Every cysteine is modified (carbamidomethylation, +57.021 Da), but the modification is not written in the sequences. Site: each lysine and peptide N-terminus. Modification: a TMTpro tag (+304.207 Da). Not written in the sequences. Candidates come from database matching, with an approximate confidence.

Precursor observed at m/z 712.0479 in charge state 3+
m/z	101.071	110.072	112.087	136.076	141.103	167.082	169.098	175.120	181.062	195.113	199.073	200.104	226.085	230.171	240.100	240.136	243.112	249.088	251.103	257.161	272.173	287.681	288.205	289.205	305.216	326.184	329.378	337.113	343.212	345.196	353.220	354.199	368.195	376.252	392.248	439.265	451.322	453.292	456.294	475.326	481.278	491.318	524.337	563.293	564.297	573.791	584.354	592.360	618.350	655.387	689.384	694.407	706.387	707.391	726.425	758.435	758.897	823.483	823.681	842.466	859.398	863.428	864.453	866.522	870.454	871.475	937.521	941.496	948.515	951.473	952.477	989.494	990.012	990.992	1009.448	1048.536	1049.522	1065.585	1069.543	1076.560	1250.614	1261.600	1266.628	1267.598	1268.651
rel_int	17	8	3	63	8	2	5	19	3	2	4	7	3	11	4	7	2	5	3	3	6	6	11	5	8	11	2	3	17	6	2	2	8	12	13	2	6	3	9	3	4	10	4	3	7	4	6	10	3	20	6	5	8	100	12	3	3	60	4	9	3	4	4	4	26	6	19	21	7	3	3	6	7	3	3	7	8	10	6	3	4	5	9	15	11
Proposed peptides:
1. SVTDYAQQNPAAQLPAR [firm, 99%]
Elemental formula: C86[13C]7H149N25[15N]2O30 | Calculated mass: 2133.1139 Da | Error: +3.7 ppm | Matched intensity: 66% | Order not shown by the fragments: P15-A16
Fragment matches: 175.120 (y1); 343.212 (y3); 456.294 (y4); 584.354 (y5); 655.387 (y6); 726.425 (y7); 823.483 (y8); 937.521 (y9); 1065.585 (y10); 392.248 (b1); 491.318 (b2); 592.360 (b3); 707.391 (b4); 870.454 (b5); 941.496 (b6); 1069.543 (b7); 326.184 (y3-NH3); 439.265 (y4-NH3); 863.428 (y16-NH3++); 689.384 (b4-H2O); 842.466 (a5); 141.103 (int PA-CO); 169.098 (int PA); 200.104 (int AQ); 240.136 (int PAA); 368.195 (int PAAQ); 481.278 (int PAAQL); 101.071 (Imm-Q); 112.087 (Imm-R-NH3); 136.076 (Imm-Y); 305.216 (cleaved tag)

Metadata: The sample was sourced from Mus musculus. The digesting enzyme was trypsin. Acquisition was done on Orbitrap Fusion Lumos.